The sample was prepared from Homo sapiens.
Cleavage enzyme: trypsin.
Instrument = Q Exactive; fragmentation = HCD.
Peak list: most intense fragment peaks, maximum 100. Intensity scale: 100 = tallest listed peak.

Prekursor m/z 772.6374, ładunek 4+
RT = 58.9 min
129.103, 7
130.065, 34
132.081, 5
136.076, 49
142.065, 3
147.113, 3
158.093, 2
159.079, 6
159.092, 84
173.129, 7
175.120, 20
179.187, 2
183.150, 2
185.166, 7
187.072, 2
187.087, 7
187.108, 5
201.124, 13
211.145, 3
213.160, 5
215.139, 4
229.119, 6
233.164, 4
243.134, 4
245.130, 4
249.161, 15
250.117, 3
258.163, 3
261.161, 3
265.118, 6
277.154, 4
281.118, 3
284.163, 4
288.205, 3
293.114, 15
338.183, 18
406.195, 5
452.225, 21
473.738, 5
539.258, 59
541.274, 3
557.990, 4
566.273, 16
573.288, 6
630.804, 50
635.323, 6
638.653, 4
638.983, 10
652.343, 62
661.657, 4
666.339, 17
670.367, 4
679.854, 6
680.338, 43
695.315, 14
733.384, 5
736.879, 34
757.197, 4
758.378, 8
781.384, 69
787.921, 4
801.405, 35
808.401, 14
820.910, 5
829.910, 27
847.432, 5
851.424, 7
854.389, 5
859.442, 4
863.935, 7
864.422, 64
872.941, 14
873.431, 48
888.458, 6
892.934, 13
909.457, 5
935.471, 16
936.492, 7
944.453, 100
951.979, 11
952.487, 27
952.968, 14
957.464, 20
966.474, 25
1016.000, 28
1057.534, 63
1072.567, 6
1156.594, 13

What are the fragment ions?
175.120 is y1 +R; 338.183 is y2 +Y; 452.225 is y3 +N; 539.258 is y4 +S; 652.343 is y5 +L; 781.384 is y6 +E; 944.453 is y7 +Y; 1057.534 is y8 +L; 1156.594 is y9 +V; 566.273 is b4; 695.315 is b5 +E; 808.401 is b6 +I; 573.288 is b9++ +HSL; 630.804 is b10++ +N[+0.9840]; 680.338 is b11++ +V; 736.879 is b12++ +L; 801.405 is b13++ +E; 829.910 is b14++ +G; 873.431 is b15++ +S; 966.474 is b16++ +W; 1016.000 is b17++ +V; 158.093 is y1-NH3; 635.323 is y5-NH3; 820.910 is b14-H2O++; 864.422 is b15-H2O++; 957.464 is b16-H2O++; 173.129 is int SL-CO; 185.166 is int VL-CO; 187.072 is int EG; 201.124 is int SL; 213.160 is int VL; 215.139 is int EI-CO; 229.119 is int LN[+0.9840]; 243.134 is int EI; 249.161 is int LY-CO; 265.118 is int YE-CO; 277.154 is int LY; 293.114 is int YE; 406.195 is int LYE; 136.076 is imm Y; 159.092 is imm W

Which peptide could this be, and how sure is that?
FRFN[+0.9840]EIHSLN[+0.9840]VLEGSWVLYELSNYR
P(correct): 95%

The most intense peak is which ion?
The peak at m/z 944.453 is y7: the last 7 residues (YELSNYR), charge 1+.